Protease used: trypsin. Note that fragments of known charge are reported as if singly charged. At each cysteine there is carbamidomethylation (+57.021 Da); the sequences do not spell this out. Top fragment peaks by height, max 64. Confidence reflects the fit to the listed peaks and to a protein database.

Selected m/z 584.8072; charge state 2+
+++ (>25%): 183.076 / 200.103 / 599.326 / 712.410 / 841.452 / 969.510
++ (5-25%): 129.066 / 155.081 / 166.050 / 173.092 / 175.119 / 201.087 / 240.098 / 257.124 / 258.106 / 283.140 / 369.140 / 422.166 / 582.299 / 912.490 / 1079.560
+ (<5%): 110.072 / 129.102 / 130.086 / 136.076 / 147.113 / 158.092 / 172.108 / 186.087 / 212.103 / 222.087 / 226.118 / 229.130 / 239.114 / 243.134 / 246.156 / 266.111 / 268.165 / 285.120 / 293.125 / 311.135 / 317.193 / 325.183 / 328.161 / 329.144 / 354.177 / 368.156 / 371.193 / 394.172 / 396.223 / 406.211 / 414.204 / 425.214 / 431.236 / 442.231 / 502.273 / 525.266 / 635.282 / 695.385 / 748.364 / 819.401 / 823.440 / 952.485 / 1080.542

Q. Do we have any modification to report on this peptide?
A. None.

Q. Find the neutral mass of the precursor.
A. Computed: 1167.600 Da. Method: (m/z − 1.00728) × 2.

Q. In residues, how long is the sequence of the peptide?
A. 12 residues in total.

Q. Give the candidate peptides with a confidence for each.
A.
#1 AQGAELPANAAR, probability 99%

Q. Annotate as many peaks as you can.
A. y1 = 175.119 | y2 = 246.156 | y3 = 317.193 | y4 = 431.236 | y5 = 502.273 | y6 = 599.326 | y7 = 712.410 | y8 = 841.452 | y9 = 912.490 | y10 = 969.510 | b2 = 200.103 | b3 = 257.124 | b4 = 328.161 | y1-NH3 = 158.092 | y6-NH3 = 582.299 | y7-NH3 = 695.385 | y8-H2O = 823.440 | y10-NH3 = 952.485 | y11-H2O = 1079.560 | y11-NH3 = 1080.542 | b2-NH3 = 183.076 | b3-H2O = 239.114 | b3-NH3 = 240.098 | b4-NH3 = 311.135 | a2 = 172.108 | a3 = 229.130 | int(GA) = 129.066 | int(AE-CO) = 173.092 | int(QG) = 186.087 | int(AE) = 201.087 | int(EL) = 243.134 | int(GAE) = 258.106 | int(PAN) = 283.140 | int(PANA) = 354.177 | int(GAEL) = 371.193 | int(LPAN) = 396.223 | int(PANAA) = 425.214

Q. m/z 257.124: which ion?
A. The peak at m/z 257.124 is b3: the first 3 residues (AQG), charge 1+.

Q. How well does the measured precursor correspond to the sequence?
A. The error is +0.2 ppm relative to the theoretical m/z of 584.8071.

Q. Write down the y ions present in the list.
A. y1, y2, y3, y4, y5, y6, y7, y8, y9 and y10.

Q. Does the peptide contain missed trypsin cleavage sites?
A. None.